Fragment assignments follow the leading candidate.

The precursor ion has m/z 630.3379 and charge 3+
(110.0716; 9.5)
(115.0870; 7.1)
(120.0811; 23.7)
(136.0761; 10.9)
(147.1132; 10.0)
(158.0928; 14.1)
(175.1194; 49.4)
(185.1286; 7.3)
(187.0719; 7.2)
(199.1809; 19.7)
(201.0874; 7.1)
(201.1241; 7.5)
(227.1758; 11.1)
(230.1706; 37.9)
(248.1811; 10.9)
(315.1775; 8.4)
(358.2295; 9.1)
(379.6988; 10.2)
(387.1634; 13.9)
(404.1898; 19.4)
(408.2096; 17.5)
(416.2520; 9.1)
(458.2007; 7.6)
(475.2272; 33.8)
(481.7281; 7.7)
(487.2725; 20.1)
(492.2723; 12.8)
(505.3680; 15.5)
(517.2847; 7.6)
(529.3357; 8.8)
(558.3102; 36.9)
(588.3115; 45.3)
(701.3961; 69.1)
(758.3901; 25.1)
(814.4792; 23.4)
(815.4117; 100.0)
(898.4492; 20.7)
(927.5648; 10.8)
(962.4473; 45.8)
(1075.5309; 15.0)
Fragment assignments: 158.09 = y1-NH3, 175.12 = y1, 185.13 = internal LA, 187.07 = internal EG, 199.18 = internal LI-CO, 201.09 = internal EA, 227.18 = internal LI, 230.17 = cleaved tag, 358.23 = b1, 387.16 = y4-NH3, 404.19 = y4, 458.20 = y5-NH3, 475.23 = y5, 487.27 = b2, 558.31 = b3, 588.31 = y6, 701.40 = y7, 758.39 = b5, 814.48 = y8, 815.41 = b6, 898.45 = b7-CH4SO, 927.56 = y9, 962.45 = b7, 1075.53 = b8
Best match: (tmt)-QEAAEGM(ox)LIILAGGDR (99%)
Elemental formula: C77[13C]4H138N21[15N]O27S
Calculated monoisotopic mass: 1887.9927 Da
Precursor mass error: -0.4 ppm
Explained intensity: 79%
Backbone bonds with an ion: 12 of 15
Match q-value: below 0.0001
Protein: Cytokine-like nuclear factor N-PAC (Ndf, Q8T079)
Protein positions: 441-456
Protein's organism: Drosophila melanogaster

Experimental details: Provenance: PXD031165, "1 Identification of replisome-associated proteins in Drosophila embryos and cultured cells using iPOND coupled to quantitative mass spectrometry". Organism(s): Drosophila melanogaster. Sample conditions: extract: iPOND streptavidin pull-down of EdU-labelled nascent chromatin; multiplexed conditions: EdU pulse and thymidine chase replicates. Proteolysis was carried out with trypsin. Which fragmentation method? HCD.